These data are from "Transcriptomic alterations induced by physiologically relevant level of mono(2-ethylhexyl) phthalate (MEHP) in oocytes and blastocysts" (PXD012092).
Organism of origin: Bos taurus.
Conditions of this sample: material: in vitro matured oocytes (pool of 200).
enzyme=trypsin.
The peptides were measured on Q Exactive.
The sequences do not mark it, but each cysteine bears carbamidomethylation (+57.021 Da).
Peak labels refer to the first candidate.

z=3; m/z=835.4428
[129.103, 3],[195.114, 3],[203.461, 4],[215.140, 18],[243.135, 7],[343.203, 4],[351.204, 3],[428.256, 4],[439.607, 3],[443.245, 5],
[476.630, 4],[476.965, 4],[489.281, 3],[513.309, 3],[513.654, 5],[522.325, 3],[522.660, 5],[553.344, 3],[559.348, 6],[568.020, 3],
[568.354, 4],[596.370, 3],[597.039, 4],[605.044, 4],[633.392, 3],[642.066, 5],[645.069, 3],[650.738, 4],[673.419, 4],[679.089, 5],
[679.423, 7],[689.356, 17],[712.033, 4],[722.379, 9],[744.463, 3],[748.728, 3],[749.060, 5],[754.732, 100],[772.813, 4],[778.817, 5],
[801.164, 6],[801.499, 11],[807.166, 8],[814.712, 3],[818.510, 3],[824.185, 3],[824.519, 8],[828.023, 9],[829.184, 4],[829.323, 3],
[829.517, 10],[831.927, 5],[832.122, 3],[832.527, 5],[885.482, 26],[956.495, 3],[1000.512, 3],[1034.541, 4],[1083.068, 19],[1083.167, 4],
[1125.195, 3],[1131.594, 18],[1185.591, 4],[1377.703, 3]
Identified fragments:
- y4+, 489.281
- y8+, 885.482
- y8++, 443.245
- y9+ +D, 1000.512
- y11+ +GQ, 1185.591
- y17++, 956.495
- y19++ +GV, 1034.541
- y20++ +P, 1083.068
- y21++ +P, 1131.594
- y21+++, 754.732
- b2+ +EL, 243.135
- b7+, 722.379
- y1-H2O+, 129.103
- a2+, 215.140
- int PPGV, 351.204
Candidates, best first:
#1 ELPPGVEELLNKGQDPLADRGEK [0.90]
Modifications: none
Monoisotopic mass: 2503.2918 Da
Share of listed intensity explained: 49%
Bond coverage: 9 of 22
From protein: Major vault protein (MVP, Q3SYU9)
Position in protein: 418-440
Protein's organism: Bos taurus
Observed mass: 2503.307 Da
Residues whose order the peaks leave open: E1-L2, G5-V6, E8-K12, G13-Q14, P16-D19, R20-K23